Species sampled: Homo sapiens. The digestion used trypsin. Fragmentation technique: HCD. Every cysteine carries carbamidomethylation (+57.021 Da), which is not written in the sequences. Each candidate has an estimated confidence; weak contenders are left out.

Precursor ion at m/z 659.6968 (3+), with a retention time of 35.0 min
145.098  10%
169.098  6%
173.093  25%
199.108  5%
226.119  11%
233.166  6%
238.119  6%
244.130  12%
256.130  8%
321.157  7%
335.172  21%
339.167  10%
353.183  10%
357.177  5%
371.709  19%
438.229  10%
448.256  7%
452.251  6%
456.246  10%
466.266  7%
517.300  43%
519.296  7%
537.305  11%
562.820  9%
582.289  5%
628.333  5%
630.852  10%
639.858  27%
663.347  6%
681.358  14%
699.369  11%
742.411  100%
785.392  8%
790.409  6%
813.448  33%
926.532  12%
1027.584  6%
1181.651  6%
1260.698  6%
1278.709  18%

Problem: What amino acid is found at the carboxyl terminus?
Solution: K (lysine).

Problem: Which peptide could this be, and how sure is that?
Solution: TAAPASTVPGPTLAPQPSSVK (prob. 99%)

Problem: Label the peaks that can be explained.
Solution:
- a2, 145.098
- int. AP, 169.098
- b2, 173.093
- int. PT, 199.108
- b3-H2O, 226.119
- int. PAS-H2O, 238.119
- b3, 244.130
- int. PAS, 256.130
- int. PGPT, 353.183
- int. PAST, 357.177
- y7^2, 371.709
- int. PASTV, 456.246
- int. PGPTL, 466.266
- y5, 517.300
- int. PGPTLA, 537.305
- y11^2, 562.820
- b7-H2O, 582.289
- y6-NH3, 628.333
- y13-H2O^2, 630.852
- y13^2, 639.858
- b8-H2O, 681.358
- b8, 699.369
- y7, 742.411
- y8, 813.448
- y9, 926.532
- y10, 1027.584
- y12, 1181.651
- y13-H2O, 1260.698
- y13, 1278.709

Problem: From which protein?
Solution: Lysosome-associated membrane glycoprotein 3 (LAMP3, Q9UQV4), residues 204 to 224.

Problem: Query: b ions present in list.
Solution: b2, b3 and b8.

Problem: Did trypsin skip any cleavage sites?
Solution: No.